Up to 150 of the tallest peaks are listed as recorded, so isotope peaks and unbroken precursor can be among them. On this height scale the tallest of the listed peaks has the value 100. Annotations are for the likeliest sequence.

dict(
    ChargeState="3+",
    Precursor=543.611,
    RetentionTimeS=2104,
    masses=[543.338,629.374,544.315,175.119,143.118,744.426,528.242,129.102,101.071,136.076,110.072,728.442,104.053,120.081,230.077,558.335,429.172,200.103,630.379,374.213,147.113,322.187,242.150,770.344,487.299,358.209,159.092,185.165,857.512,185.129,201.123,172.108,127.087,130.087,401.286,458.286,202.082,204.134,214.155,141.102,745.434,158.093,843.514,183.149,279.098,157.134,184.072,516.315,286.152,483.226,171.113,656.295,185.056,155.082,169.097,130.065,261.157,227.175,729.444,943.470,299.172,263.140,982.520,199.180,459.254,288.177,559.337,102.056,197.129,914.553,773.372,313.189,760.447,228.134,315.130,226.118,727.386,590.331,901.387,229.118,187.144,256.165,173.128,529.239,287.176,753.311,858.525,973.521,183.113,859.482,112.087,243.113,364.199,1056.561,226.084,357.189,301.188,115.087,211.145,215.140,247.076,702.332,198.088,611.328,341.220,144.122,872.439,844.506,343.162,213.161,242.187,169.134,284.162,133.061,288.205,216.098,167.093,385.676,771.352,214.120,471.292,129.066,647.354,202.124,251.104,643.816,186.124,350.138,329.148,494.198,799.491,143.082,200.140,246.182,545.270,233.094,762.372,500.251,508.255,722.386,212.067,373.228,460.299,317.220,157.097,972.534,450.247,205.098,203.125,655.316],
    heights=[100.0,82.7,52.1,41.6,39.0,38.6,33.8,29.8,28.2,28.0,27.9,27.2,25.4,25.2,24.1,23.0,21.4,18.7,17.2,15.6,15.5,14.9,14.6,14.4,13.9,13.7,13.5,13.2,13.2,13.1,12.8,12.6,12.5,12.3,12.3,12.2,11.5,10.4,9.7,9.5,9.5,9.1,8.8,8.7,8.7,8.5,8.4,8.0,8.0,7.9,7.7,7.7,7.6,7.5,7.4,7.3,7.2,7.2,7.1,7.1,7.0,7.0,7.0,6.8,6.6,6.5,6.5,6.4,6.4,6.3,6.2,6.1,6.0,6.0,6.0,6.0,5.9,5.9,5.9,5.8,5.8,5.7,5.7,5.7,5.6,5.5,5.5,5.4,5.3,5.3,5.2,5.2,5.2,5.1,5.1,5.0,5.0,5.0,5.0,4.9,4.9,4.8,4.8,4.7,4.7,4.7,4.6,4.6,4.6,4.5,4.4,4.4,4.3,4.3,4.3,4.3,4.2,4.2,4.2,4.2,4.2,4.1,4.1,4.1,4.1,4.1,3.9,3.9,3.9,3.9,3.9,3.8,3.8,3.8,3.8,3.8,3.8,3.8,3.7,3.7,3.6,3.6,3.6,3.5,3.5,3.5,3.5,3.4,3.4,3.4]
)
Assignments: 175.119 -> y1+, 374.213 -> y3+, 487.299 -> y4+, 558.335 -> y5+, 629.374 -> y6+, 728.442 -> y7+, 859.482 -> y8+, 973.521 -> y9+, 129.066 -> b1+, 200.103 -> b2+, 315.130 -> b3+, 429.172 -> b4+, 528.242 -> b5+, 656.295 -> b6+, 770.344 -> b7+, 901.387 -> b8+, 158.093 -> y1-NH3+, 286.152 -> y2-NH3+, 357.189 -> y3-NH3+, 753.311 -> b7-NH3+, 101.071 -> a1+, 172.108 -> a2+, 242.150 -> internal VAA, 256.165 -> internal AAL, 313.189 -> internal LAQ, 104.053 -> imm. M, 112.087 -> imm. R-NH3, 559.337 -> y5+ isotope, 630.379 -> y6+ isotope, 729.444 -> y7+ isotope, 771.352 -> b7+ isotope
Matches: {"[+57.0215]-AADNVQNMVAALAQR": 0.70}
Precursor neutral mass: 1627.811 Da

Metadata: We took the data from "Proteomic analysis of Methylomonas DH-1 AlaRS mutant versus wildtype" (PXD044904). Sample species: Methylomonas sp. The sample: strain: DH-1; material: cells; medium: nitrate mineral salts medium with 20% methane. Digestion protease: trypsin. Data were collected with HCD fragmentation on Q Exactive Plus.